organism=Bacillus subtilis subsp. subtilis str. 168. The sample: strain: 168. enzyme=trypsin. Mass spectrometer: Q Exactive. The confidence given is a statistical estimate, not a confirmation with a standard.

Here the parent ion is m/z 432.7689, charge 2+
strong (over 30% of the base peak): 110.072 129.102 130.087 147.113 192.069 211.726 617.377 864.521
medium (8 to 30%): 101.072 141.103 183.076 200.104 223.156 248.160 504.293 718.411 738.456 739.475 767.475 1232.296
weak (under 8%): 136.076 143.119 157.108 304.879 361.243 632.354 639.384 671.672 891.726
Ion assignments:
y1 147.113
y2 248.160
y3 361.243
b4 504.293
b5 617.377
y1-H2O 129.102
y1-NH3 130.087
Call: RFTVLTK
Assignment confidence: medium, 65%